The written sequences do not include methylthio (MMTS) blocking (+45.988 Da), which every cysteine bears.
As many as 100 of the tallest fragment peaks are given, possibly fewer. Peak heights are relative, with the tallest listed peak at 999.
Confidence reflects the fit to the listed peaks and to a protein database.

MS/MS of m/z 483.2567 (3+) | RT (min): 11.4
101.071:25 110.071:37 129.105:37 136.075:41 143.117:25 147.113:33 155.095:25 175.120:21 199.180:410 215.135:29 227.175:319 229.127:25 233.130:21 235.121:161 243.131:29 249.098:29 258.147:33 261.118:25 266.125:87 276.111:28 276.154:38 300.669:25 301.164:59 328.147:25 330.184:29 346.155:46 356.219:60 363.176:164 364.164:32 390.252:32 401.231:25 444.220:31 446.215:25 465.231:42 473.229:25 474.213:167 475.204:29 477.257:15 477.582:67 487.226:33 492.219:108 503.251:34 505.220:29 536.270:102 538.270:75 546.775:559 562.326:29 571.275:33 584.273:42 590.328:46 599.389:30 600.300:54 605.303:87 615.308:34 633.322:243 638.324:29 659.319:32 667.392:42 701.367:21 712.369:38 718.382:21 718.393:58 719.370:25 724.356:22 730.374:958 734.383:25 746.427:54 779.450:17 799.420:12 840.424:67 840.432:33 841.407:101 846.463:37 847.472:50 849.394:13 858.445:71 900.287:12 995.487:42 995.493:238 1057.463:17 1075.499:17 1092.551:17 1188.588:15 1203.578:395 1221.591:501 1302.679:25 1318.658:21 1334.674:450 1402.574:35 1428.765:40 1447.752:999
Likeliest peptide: LLEPHQPPPYEK (prob. 99%)
PTMs: none | Formula: C68H102N16O19 | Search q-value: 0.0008 | Protein match: Uncharacterized protein (Tb03.3K10.370, Q57V56) | Location: 720-731 | Protein's organism: Trypanosoma brucei | Residues whose order the peaks leave open: P9-Y10
Peak annotations: [(147.113, "y1"), (276.154, "y2"), (536.270, "y4"), (633.322, "y5"), (730.374, "y6"), (995.493, "y8"), (1092.551, "y9"), (546.775, "y9²⁺"), (1221.591, "y10"), (1334.674, "y11"), (227.175, "b2"), (356.219, "b3"), (590.328, "b5"), (718.393, "b6"), (258.147, "y2-H2O"), (615.308, "y5-H2O"), (712.369, "y6-H2O"), (840.424, "y7-H2O"), (841.407, "y7-NH3"), (538.270, "y9-NH3²⁺"), (1203.578, "y10-H2O"), (659.319, "y11-NH3²⁺"), (701.367, "b6-NH3"), (199.180, "a2"), (477.257, "precursor-H2O³⁺"), (477.582, "precursor-NH3³⁺"), (1447.752, "precursor"), (243.131, "internal-LE"), (266.125, "internal-HQ"), (363.176, "internal-PHQ"), (364.164, "internal-EPH"), (492.219, "internal-EPHQ"), (584.273, "internal-PPPYE"), (101.071, "imm Q"), (110.071, "imm H"), (136.075, "imm Y")]

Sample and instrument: Species: Trypanosoma brucei. Streptavidin bead pull-down of biotinylated proteins; TCEP reduction, MMTS alkylation, overnight on-bead trypsin digestion, desalting; Eksigent nanoLC trap-elute chip LC on TripleTOF 5600 in information-dependent acquisition. Sample details: strain: procyclic form; material: cells; genotype: N-terminal BioID2 fusion of TbUnc119 (3HA-BioID2-TbUnc119), cumate-inducible; treatment: proximity biotinylation bait: TbUnc119; extract: streptavidin affinity-purified biotinylated proteins, on-bead trypsin digest. Protein digestion was performed with trypsin. Instrument used: TripleTOF 5600.